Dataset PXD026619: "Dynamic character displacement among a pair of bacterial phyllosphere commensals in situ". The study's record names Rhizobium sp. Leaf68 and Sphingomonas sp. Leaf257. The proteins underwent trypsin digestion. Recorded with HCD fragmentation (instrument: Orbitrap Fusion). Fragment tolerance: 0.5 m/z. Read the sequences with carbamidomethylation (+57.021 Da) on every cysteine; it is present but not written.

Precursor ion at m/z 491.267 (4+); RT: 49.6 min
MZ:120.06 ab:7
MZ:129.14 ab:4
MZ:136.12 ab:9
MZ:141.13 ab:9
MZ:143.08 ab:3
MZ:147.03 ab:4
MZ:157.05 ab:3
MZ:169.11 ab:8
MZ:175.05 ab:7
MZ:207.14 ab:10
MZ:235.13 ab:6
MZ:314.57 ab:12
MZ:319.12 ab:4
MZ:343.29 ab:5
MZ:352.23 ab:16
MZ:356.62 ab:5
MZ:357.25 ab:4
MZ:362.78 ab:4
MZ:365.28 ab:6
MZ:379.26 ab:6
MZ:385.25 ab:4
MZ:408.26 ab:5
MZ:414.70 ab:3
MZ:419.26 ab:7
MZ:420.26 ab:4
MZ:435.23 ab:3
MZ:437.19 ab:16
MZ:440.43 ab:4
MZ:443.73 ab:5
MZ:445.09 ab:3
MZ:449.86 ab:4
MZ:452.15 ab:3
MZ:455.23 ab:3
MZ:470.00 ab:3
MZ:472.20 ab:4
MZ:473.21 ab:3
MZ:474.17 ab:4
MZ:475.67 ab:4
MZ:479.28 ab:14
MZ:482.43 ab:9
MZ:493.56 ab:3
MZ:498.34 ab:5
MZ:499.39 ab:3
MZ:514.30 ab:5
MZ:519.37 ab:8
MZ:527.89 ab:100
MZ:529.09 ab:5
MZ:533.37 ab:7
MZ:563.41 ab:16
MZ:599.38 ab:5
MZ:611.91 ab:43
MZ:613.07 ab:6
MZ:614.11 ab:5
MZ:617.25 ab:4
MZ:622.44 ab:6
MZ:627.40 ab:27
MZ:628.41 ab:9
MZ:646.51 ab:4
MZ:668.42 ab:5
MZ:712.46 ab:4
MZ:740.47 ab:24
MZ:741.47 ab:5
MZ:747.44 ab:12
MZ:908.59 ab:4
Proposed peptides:
1) IDRLELPAPAEEERPAR	99%
Modified residues: none
Calculated monoisotopic mass: 1961.0330 Da
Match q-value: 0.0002
Neutral mass: 1961.039 Da
Residues the ladder does not order: I1-R3, A10-R14, P15-A16
Matched peaks:
m/z 527.89: y9^2
m/z 611.91: y11^2
m/z 627.40: b5
m/z 740.47: b6
m/z 352.23: y9^3
m/z 563.41: y10^2
m/z 479.28: y8^2
m/z 482.43: y4-17
m/z 175.05: y1
m/z 343.29: y3
m/z 741.47: b6 iso1
m/z 498.34: b4
m/z 385.25: b3
m/z 357.25: a3
m/z 908.59: b8